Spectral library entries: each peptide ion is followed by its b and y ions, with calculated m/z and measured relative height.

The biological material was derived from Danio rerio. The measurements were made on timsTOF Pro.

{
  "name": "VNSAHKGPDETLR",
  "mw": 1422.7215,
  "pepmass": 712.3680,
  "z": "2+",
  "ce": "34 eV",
  "data": [[288.203,57,"y2"],[301.151,17,"b3"],[372.188,15,"b4"],[389.251,28,"y3"],[509.247,44,"b5"],[518.293,36,"y4"],[637.342,51,"b6"],[694.363,15,"b7"],[730.373,29,"y6"],[787.394,100,"y7"],[791.416,5,"b8"],[906.443,27,"b9"],[915.489,20,"y8"],[1035.485,6,"b10"],[1052.548,5,"y9"],[1123.585,6,"y10"],[1210.617,18,"y11"]]
}

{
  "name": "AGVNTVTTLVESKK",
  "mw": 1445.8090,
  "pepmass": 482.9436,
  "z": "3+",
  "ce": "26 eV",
  "data": [[275.208,38,"y2"],[295.679,89,"y5^2"],[342.177,67,"b4"],[352.221,74,"y6^2"],[362.240,29,"y3"],[443.225,100,"b5"],[453.269,81,"y8^2"],[491.282,72,"y4"],[502.803,60,"y9^2"],[542.293,44,"b6"],[553.327,62,"y10^2"],[590.351,65,"y5"],[610.348,75,"y11^2"],[643.341,42,"b7"],[659.882,65,"y12^2"],[688.393,29,"y13^2"],[703.435,67,"y6"],[744.389,14,"b8"],[804.483,38,"y7"],[905.530,12,"y8"],[1004.599,14,"y9"]]
}

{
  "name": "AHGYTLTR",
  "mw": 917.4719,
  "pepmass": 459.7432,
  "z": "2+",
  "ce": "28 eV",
  "data": [[209.103,71,"b2"],[266.125,35,"b3"],[276.167,9,"y2"],[389.251,50,"y3"],[490.298,22,"y4"],[643.320,46,"b6"],[653.362,100,"y5"],[710.383,84,"y6"],[744.367,19,"b7"],[847.442,12,"y7"]]
}